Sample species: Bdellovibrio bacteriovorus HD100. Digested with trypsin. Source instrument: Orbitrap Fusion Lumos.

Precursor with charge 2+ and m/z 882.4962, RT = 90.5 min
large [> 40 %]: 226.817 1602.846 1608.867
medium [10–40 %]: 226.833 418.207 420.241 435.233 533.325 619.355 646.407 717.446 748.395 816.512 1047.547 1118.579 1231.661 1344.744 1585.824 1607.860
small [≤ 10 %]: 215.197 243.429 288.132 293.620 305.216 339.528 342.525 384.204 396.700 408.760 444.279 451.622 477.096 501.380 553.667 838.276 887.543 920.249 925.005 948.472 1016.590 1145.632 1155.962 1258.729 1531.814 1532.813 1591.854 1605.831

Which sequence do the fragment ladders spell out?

With a charge of 2+, the precursor at m/z 882.4962 amounts to 1762.978 Da as a neutral molecule.

Reading the y ions from the C-terminus, with water plus a proton (19.018) as the start:
y ion 435.233: +416.215 = residues left unassigned
y ion 619.355: +184.122 = a gap that may be A + L/I (this step gives no order)
y ion 748.395: +129.040 = E
y ion 948.472: +200.077 = a gap that may be A + E (this step gives no order)
y ion 1047.547: +99.075 = V
y ion 1118.579: +71.032 = A
y ion 1231.661: +113.082 = L/I
y ion 1344.744: +113.083 = L/I
Interval from the last y ion to the full peptide (MH+): 419.24 = D with the terminal +304.21

b series read N-terminus first; origin at a proton (1.007):
b1 420.241: +419.234 = D with the terminal +304.21
b2 533.325: +113.084 = L/I
b3 646.407: +113.082 = L/I
b4 717.446: +71.039 = A
b5 816.512: +99.066 = V
b6 887.543: +71.031 = A
b7 1016.590: +129.047 = E
b8 1145.632: +129.042 = E
b9 1258.729: +113.097 = L/I

Given the precursor mass, the b ion at 1258.729 and the y ion at 435.233 break bonds that are 71.03 apart: A

The steps fix [TMTpro]-DLLAVAEELA[gap 416.215], where a mass stands for residues that they leave open. Any L could be I.

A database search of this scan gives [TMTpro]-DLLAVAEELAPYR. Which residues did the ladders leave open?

PYR weighs 416.217, for the gap of 416.215.
Calculated mass 1762.979 Da; observed 1762.978 Da.

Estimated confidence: 99%
Annotation: 305.216: tag ion | 418.207: y3-NH3 | 420.241: b1 | 435.233: y3 | 533.325: b2 | 619.355: y5 | 646.407: b3 | 717.446: b4 | 748.395: y6 | 816.512: b5 | 887.543: b6 | 948.472: y8 | 1016.590: b7 | 1047.547: y9 | 1118.579: y10 | 1145.632: b8 | 1231.661: y11 | 1258.729: b9 | 1344.744: y12